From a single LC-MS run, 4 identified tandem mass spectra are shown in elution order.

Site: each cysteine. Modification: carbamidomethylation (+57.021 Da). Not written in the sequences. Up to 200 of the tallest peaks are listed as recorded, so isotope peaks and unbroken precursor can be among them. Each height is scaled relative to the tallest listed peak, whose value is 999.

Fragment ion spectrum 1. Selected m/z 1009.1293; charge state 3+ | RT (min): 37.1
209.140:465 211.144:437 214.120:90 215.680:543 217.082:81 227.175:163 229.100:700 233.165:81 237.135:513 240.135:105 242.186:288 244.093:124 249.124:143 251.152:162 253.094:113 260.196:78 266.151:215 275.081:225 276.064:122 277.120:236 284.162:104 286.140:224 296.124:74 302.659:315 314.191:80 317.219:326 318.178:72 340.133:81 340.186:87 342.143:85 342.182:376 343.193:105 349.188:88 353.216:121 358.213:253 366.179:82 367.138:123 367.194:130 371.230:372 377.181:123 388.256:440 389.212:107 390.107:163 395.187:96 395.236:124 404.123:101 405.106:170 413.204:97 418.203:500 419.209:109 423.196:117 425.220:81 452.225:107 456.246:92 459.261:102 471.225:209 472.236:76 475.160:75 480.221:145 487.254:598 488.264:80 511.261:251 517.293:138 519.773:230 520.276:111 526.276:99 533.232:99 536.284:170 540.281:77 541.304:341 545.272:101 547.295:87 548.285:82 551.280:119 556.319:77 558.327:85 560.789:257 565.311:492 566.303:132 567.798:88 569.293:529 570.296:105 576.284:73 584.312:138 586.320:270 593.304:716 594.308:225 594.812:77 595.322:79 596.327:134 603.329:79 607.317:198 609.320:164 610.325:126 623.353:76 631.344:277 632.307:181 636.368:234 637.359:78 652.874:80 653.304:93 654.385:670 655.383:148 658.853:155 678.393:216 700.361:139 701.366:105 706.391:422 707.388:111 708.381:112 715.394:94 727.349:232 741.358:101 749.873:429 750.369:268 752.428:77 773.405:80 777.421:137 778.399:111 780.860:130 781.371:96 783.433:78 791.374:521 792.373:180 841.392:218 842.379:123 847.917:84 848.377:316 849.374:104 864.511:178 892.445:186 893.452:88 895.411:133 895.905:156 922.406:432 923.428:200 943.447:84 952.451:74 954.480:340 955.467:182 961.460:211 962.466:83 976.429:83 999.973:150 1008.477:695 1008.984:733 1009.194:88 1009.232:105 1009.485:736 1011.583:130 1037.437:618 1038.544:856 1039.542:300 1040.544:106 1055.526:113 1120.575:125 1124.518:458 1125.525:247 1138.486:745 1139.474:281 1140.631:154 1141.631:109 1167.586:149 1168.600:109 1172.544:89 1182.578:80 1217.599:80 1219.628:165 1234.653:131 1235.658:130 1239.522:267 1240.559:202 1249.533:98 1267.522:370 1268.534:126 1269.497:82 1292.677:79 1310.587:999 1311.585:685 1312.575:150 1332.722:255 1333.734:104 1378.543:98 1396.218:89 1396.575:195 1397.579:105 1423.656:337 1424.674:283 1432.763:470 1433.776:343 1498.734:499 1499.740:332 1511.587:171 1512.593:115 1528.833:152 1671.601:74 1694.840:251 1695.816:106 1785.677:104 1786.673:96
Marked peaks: 242.186 b2+, 260.196 y2+, 266.151 internal PSV-H2O, 284.162 internal PSV, 317.219 y3+, 353.216 b3-H2O+, 358.213 internal PLF, 371.230 b3+, 388.256 y4+, 390.107 internal NCD, 404.123 internal CNE, 405.106 internal CDE, 413.204 internal EPSV, 475.160 internal CNEA, 487.254 internal PLFE, 517.293 y5+, 586.320 internal PLFEV, 631.344 y6+, 636.368 b6-H2O+, 637.359 b6-NH3+, 654.385 b6+, 655.383 b6+ iso1, 791.374 y7+, 792.373 y7+ iso1, 864.511 b8+, 922.406 y8+, 1011.583 b9+, 1037.437 y9+, 1138.486 y10+, 1140.631 b10+, 1141.631 b10+ iso1, 1249.533 y11-H2O+, 1267.522 y11+, 1268.534 y11+ iso1, 1378.543 y12-H2O+, 1396.575 y12+, 1397.579 y12+ iso1, 1511.587 y13+, 1512.593 y13+ iso1, 1671.601 y14+, 1785.677 y15+, 1786.673 y15+ iso1
Best match: IKEPSVPLFEVNCDEETDMCNEAGIK isolated at M+1 (98%)

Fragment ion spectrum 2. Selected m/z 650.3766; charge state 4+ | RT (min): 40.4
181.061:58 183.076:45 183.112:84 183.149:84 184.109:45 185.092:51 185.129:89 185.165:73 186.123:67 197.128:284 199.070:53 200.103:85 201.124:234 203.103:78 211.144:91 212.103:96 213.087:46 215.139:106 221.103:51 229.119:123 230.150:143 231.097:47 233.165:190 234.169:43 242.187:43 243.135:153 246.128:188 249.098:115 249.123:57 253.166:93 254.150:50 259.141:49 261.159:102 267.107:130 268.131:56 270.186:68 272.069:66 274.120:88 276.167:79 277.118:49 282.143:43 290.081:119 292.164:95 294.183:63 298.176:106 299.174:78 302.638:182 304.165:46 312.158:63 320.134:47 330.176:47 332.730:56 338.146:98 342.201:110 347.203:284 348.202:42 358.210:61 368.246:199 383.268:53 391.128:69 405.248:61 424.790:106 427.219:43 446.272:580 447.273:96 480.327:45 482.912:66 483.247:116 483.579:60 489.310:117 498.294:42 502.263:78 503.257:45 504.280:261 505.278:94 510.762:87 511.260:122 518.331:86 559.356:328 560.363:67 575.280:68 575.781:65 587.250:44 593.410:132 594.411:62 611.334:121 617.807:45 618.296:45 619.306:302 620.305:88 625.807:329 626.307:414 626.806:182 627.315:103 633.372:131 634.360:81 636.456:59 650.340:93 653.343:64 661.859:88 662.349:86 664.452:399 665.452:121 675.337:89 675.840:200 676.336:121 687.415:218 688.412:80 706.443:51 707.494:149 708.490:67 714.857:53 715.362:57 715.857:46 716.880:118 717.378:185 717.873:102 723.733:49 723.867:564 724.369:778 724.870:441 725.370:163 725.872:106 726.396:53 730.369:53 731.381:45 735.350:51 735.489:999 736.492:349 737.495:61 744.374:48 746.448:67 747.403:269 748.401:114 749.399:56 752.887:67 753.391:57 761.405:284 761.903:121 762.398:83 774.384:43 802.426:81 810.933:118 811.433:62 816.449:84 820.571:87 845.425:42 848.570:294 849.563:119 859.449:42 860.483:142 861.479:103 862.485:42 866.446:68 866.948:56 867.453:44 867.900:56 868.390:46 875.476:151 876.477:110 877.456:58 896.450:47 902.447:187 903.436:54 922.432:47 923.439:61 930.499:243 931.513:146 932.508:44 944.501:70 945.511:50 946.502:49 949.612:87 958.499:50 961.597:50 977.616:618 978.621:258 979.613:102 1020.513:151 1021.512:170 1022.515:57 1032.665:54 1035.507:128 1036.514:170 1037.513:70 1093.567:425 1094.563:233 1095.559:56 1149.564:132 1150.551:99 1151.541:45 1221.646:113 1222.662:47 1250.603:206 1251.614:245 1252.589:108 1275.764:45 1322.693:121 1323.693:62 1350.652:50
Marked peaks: 253.166 b2-NH3+, 259.141 y2-NH3+, 276.167 y2+, 330.176 y3-NH3+, 332.730 b6++, 342.201 internal LEV, 347.203 y3+, 358.210 internal QTK, 368.246 b7++, 424.790 b8++, 446.272 y4+, 447.273 y4+ iso1, 480.327 b4+, 489.310 b9++, 559.356 y5+, 560.363 y5+ iso1, 593.410 b5+, 594.411 b5+ iso1, 611.334 y10++, 636.456 a6+, 653.343 y11-NH3++, 661.859 y11++, 664.452 b6+, 665.452 b6+ iso1, 687.415 y6+, 707.494 a7+, 716.880 y12-H2O++, 717.378 y12-NH3++, 717.873 y12-NH3++ iso1, 735.489 b7+, 736.492 b7+ iso1, 737.495 b7+ iso2, 752.887 y13-NH3++, 753.391 y13-NH3++ iso1, 761.405 y13++, 761.903 y13++ iso1, 762.398 y13++ iso2, 802.426 y14-NH3++, 810.933 y14++, 811.433 y14++ iso1, 816.449 y7+, 820.571 a8+, 848.570 b8+, 866.446 y15-H2O++, 866.948 y15-H2O++ iso1, 867.453 y15-H2O++ iso2, 930.499 y8+, 977.616 b9+, 978.621 b9+ iso1, 1093.567 y9+, 1094.563 y9+ iso1, 1095.559 y9+ iso2, 1221.646 y10+, 1275.764 b12+, 1322.693 y11+, 1323.693 y11+ iso1
Best match: IRPLLAALEVAQTKYNEQIVATR isolated at M+1 (99%)

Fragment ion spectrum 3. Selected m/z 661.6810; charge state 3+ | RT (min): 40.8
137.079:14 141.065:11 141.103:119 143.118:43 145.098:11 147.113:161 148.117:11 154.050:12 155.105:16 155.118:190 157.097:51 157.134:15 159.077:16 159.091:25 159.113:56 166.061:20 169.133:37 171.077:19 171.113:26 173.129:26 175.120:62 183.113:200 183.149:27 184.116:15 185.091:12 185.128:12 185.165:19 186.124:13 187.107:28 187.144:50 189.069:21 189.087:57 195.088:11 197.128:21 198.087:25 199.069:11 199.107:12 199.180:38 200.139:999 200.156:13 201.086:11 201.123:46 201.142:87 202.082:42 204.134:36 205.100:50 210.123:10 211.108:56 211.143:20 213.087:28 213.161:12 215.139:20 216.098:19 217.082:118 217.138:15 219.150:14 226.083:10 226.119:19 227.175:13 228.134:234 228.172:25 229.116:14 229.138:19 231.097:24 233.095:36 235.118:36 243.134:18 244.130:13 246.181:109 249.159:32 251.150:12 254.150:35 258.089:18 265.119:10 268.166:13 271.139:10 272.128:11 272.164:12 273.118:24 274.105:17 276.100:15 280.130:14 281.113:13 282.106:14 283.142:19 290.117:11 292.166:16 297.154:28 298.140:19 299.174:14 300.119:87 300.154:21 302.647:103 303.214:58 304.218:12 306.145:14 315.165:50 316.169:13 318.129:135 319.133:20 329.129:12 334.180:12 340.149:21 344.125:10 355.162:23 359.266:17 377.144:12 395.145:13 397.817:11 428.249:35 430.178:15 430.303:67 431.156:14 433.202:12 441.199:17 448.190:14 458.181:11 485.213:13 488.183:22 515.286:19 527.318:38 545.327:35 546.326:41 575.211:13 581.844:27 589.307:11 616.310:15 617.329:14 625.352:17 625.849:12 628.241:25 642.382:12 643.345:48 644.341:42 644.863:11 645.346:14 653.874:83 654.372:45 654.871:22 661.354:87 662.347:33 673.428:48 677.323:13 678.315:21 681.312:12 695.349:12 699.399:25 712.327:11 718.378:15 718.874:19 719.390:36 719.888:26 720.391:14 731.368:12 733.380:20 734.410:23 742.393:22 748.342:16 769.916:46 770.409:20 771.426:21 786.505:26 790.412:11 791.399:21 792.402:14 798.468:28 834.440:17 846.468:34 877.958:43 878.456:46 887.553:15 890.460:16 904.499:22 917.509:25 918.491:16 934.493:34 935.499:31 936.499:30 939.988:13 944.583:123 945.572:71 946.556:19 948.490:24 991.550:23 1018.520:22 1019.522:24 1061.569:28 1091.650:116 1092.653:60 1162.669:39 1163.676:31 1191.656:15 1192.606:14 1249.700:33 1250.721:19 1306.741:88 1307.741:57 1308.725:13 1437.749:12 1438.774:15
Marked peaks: 141.065 internal SA-H2O, 147.113 y1+, 148.117 y1+ iso1, 157.134 internal AI-CO, 159.077 internal SA, 173.129 internal IS-CO, 183.113 internal IS-H2O, 184.116 internal IS-H2O iso1, 185.128 internal AI, 185.165 internal IV-CO, 187.144 internal TI-CO, 189.069 internal MG, 189.087 internal SE-CO, 197.128 internal TI-H2O, 198.087 internal GSA-H2O, 200.139 a2+, 201.123 internal IS, 205.100 internal TM-CO, 210.123 b2-H2O+, 211.108 b2-NH3+, 213.087 internal ET-H2O, 213.161 internal IV, 215.139 internal TI, 216.098 internal GSA, 217.082 internal SE, 228.134 b2+, 228.172 y2-H2O+, 229.138 b2+ iso1, 231.097 internal ET, 233.095 internal TM, 244.130 internal KD, 246.181 y2+, 258.089 internal MGS-H2O, 276.100 internal MGS, 290.117 internal TMG, 297.154 b3-H2O+, 298.140 b3-NH3+, 300.119 internal SET-H2O, 300.154 internal DAI, 306.145 internal SAF, 315.165 b3+, 316.169 b3+ iso1, 318.129 internal SET, 319.133 internal SET iso1, 359.266 y3+, 428.249 internal IKDA, 430.303 y4+, 527.318 y5-H2O+, 545.327 y5+, 546.326 y10++, 581.844 y11++, 625.352 y12++, 625.849 y12++ iso1, 644.863 y13-H2O++, 653.874 y13++, 654.372 y13++ iso1, 654.871 y13++ iso2, 673.428 y6+, 719.390 y14++, 719.888 y14++ iso1, 720.391 y14++ iso2, 769.916 y15++, 786.505 y7+, 834.440 y16++, 877.958 y17++, 878.456 y17++ iso1, 887.553 y8+, 934.493 y18++, 944.583 y9+, 1091.650 y10+, 1092.653 y10+ iso1, 1162.669 y11+, 1163.676 y11+ iso1, 1249.700 y12+, 1306.741 y13+, 1307.741 y13+ iso1
Best match: NISETMGSAFGTIKDAIVK isolated at M+1 (99%)

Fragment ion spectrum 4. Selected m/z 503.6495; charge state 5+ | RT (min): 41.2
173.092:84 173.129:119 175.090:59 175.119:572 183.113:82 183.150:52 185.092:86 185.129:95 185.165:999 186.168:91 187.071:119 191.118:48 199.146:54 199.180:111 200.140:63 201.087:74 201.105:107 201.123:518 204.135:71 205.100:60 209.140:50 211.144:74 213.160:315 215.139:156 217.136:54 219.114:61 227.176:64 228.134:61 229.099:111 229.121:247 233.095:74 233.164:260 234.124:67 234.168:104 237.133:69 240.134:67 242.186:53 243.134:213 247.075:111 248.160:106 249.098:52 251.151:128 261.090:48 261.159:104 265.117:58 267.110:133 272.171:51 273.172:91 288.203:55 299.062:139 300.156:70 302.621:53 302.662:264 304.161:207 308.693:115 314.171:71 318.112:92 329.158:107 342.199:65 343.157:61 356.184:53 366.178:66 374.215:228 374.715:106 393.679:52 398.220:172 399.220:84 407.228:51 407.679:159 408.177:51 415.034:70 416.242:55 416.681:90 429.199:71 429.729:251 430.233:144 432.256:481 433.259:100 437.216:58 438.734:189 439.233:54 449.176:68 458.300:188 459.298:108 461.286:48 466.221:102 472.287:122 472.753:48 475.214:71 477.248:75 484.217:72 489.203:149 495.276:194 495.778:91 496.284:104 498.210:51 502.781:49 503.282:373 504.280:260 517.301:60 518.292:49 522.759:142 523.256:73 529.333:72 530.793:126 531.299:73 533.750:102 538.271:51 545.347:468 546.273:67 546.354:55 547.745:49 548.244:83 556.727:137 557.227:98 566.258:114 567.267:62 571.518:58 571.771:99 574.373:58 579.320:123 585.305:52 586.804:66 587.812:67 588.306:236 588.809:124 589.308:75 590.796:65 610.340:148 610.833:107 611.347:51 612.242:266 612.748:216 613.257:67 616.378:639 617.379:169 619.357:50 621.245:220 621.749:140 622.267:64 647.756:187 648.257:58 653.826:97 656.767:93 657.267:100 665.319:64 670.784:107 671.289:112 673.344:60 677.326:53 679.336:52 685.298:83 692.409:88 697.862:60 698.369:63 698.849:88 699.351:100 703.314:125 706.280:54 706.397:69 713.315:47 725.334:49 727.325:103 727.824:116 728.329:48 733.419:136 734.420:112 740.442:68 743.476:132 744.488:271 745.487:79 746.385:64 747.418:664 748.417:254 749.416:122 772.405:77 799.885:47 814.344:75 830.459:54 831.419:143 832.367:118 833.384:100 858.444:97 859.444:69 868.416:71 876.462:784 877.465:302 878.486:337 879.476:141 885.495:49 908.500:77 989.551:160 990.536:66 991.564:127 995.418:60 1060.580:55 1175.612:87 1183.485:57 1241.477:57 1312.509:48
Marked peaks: 173.092 internal EA-CO, 175.119 y1+, 185.129 internal AI, 185.165 a2+, 186.168 a2+ iso1, 187.071 internal DA, 201.087 internal EA, 209.140 internal HV-CO, 213.160 b2+, 215.139 internal IE-CO, 233.095 internal EM-CO, 237.133 internal HV, 242.186 internal LK, 243.134 internal IE, 247.075 internal MD, 249.098 internal EH-H2O, 261.090 internal EM, 267.110 internal EH, 273.172 y4++, 300.156 internal VEA, 304.161 y2+, 308.693 y5++, 314.171 internal AIE, 318.112 internal MDA, 342.199 b3+, 366.178 internal EHV, 374.215 y6++, 374.715 y6++ iso1, 429.199 internal VEAE, 429.729 y7-H2O++, 430.233 y7-H2O++ iso1, 432.256 y3+, 433.259 y3+ iso1, 437.216 internal AEHV, 438.734 y7++, 439.233 y7++ iso1, 495.276 y8++, 495.778 y8++ iso1, 496.284 y8++ iso2, 522.759 b9++, 523.256 b9++ iso1, 530.793 y9++, 531.299 y9++ iso1, 588.306 y10++, 588.809 y10++ iso1, 589.308 y10++ iso2, 616.378 y5+, 617.379 y5+ iso1, 653.826 y11++, 679.336 b6+, 727.325 b12++, 727.824 b12++ iso1, 728.329 b12++ iso2, 747.418 y6+, 748.417 y6+ iso1, 749.416 y6+ iso2, 799.885 y13++, 858.444 y7-H2O+, 859.444 y7-H2O+ iso1, 868.416 y14++, 876.462 y7+, 877.465 y7+ iso1, 989.551 y8+, 1060.580 y9+, 1175.612 y10+
Best match: LVEAEHVHEYMDAIEMALKER isolated at M+1 (99%)

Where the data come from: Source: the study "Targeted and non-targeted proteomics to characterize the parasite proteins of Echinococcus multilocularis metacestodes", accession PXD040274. The specimen is from Echinococcus multilocularis. The sample: material: metacestode vesicle tissue; method: nanoLC C18, Q Exactive, data-dependent label-free. enzyme=trypsin. The technique used to fragment the peptides was HCD.